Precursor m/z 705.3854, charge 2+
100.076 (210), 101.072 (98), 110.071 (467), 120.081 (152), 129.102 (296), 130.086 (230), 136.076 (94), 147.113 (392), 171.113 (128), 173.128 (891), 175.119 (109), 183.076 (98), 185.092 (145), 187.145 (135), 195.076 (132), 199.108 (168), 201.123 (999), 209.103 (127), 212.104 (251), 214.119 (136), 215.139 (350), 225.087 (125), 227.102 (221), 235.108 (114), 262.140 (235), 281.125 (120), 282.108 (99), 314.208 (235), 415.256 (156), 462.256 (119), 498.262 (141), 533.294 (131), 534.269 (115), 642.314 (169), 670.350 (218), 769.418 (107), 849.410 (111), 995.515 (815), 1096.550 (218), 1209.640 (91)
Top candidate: SLLTPEVHASLDK [0.99]
PTMs: none
Theoretical neutral mass: 1408.7562 Da
Precursor mass error: +0.0 ppm
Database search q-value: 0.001
Order not shown by the fragments: S1-L2, P5-E6, S10-L11
Annotated peaks: {"201.123": "b_2", "173.128": "a_2", "995.515": "y_9", "110.071": "imm(H)", "147.113": "y_1", "215.139": "internal LT", "129.102": "y_1-H2O", "262.140": "y_2", "314.208": "b_3", "130.086": "y_1-NH3", "227.102": "internal PE", "670.350": "y_6", "199.108": "internal TP", "415.256": "b_4", "498.262": "y_9²⁺", "187.145": "internal LT-CO", "533.294": "y_5", "171.113": "internal TP-CO", "209.103": "internal HA", "462.256": "y_4", "534.269": "internal PEVHA", "769.418": "y_7", "1209.640": "y_11"}

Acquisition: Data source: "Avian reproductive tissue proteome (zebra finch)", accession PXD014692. Sample organism: Taeniopygia guttata. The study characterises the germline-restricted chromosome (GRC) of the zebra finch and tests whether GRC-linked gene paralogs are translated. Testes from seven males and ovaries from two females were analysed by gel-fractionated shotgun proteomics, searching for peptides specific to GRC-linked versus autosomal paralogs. Experimental condition: run type: fraction series; extract: RIPA buffer protein extract, SDS-PAGE in-gel tryptic digest. Digestion enzyme: trypsin. Mass spectrometer Q Exactive, fragmentation HCD.